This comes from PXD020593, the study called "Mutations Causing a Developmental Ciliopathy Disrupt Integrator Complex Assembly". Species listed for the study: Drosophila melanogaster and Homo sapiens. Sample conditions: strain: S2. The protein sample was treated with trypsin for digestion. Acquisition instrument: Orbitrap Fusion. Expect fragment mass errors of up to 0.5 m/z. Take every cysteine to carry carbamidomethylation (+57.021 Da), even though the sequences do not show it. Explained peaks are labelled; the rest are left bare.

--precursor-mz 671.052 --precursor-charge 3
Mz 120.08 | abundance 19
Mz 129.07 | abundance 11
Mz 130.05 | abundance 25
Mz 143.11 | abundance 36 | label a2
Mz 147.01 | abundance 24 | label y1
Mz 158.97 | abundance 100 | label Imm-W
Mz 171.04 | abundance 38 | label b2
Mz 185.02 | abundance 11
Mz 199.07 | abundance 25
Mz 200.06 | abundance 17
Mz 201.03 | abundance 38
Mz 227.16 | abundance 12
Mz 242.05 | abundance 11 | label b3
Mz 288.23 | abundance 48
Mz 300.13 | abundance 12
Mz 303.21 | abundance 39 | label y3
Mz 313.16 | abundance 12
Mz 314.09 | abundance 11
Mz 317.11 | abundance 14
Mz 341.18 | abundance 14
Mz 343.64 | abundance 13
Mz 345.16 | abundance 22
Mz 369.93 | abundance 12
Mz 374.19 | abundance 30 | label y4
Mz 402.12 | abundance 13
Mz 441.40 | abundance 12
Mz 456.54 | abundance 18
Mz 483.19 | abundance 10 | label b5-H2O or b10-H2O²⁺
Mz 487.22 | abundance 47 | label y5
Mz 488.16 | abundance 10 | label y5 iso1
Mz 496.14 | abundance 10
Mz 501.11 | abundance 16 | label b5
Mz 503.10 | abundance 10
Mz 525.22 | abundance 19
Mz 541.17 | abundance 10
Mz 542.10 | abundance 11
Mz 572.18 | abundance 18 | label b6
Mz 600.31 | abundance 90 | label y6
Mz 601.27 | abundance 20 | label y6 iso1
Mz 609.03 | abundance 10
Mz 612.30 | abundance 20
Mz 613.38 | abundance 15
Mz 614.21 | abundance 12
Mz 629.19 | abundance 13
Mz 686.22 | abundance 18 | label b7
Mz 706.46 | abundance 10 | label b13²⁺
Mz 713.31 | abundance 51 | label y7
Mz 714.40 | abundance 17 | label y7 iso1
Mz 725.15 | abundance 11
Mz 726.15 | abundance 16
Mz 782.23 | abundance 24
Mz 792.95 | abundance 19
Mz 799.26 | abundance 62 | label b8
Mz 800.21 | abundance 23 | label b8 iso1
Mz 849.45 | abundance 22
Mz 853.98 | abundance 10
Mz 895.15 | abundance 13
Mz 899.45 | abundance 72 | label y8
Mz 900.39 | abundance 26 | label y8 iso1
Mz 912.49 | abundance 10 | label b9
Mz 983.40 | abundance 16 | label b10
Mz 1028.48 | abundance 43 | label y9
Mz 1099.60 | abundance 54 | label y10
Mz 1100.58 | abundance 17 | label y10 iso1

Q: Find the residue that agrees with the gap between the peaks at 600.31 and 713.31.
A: gap=113.00; residue=leucine or isoleucine (L/I); residue mass=113.08

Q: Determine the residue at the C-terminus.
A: Lysine, i.e. K.

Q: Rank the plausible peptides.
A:
1. AVAQMANLLAEWLILAGVK [99%]

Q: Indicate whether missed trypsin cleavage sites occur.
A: None present.

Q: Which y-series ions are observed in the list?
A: y1, y3, y4, y5, y6, y7, y8, y9 and y10.